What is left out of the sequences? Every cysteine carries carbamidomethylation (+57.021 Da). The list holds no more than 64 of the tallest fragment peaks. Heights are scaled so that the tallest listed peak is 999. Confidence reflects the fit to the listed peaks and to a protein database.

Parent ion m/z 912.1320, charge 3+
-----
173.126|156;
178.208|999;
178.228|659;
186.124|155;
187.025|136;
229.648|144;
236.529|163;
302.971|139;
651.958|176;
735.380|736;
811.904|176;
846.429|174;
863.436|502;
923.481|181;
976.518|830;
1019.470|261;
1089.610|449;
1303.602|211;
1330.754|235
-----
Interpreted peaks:
m/z 735.380: y6
m/z 863.436: y7
m/z 976.518: y8
m/z 1089.610: y9
m/z 1330.754: y12
m/z 1303.602: b12
Shortlist:
#1 GGGPTSSEQIM(+15.99)K(+114.04)TGALLLQGFIQDR [90%]
Modifications: oxidation on M11 and a diglycine remnant of ubiquitin on K12 | Elemental formula: C116H192N34O40S | Matched intensity: 46% | Backbone bonds with an ion: 6 of 24 | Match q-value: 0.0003 | From protein: Apoptosis regulator BAX (BAX, Q07812) | Residues: 10-34 | Organism: Homo sapiens | Residues whose order the peaks leave open: G1-K12, G14-L16, G20-R25

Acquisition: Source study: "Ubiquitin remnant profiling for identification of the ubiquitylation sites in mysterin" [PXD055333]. The sample was sourced from Homo sapiens. The study maps ubiquitylation sites in the ubiquitin ligase mysterin by ubiquitin remnant (K-ε-GG) profiling. HEK293T cells transiently expressed FLAG-tagged wild-type mysterin or its RING finger, RZ finger, ATPase, or combined mutants, or an empty mock control, each in duplicate. Conditions of this sample: strain: HEK293T; material: cells; genotype: mysterin RING finger mutant (H4014N) overexpression; extract: K-ε-GG ubiquitin remnant peptide enrichment. Peptides were produced with trypsin as the protease. Instrument used: Orbitrap Fusion Lumos. Fragmentation used: HCD.